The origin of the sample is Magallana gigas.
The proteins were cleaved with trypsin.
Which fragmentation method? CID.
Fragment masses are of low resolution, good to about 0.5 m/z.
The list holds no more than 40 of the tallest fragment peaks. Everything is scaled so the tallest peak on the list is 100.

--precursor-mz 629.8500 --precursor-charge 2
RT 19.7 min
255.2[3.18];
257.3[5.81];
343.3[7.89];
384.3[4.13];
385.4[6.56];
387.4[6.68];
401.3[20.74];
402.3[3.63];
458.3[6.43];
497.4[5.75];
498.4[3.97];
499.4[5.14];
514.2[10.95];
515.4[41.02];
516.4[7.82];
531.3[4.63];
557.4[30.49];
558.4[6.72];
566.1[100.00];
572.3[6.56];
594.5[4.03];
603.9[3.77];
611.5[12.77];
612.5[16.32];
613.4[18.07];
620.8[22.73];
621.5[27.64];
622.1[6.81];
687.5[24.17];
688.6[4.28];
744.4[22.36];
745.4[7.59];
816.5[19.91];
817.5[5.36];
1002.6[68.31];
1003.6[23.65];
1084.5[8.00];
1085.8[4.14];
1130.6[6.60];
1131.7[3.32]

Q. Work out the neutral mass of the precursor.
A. Neutral mass: 1257.685 Da; formula: (m/z − 1.00728) × 2.

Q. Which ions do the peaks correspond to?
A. 387.4 [y3+ +LVR]; 515.4 [y4+ +Q]; 687.5 [y6+ +GD]; 816.5 [y7+ +E]; 1002.6 [y8+ +W]; 1130.6 [y9+ +K]; 566.1 [y9++]; 257.3 [b2+ +KK]; 572.3 [b4+ +WE]; 744.4 [b6+ +GD]; 1084.5 [b9+ +QLV]; 497.4 [y4-H2O+]; 613.4 [y5-NH3+]; 611.5 [b5-H2O+]; 612.5 [y5-H2O+ or b5-NH3+]; 620.8 [parent-H2O++]; 516.4 [y4+ iso1]; 688.6 [y6+ iso1]; 745.4 [b6+ iso1]; 817.5 [y7+ iso1]; 1003.6 [y8+ iso1]; 1131.7 [y9+ iso1]

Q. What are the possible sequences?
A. KKWEGDQLVR, probability 99%

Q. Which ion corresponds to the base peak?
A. The signal at m/z 566.1 corresponds to y9++, namely the last 9 residues (KWEGDQLVR), charge 2+.

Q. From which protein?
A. NADH dehydrogenase [ubiquinone] 1 alpha subcomplex subunit 9, mitochondrial (A0A8W8N6W0), residues 193 to 202 (not unique: other genes encoding it, 3).

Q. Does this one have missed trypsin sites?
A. Yes: after K1 and K2 (2 in all).

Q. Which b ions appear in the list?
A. b2, b4, b6 and b9.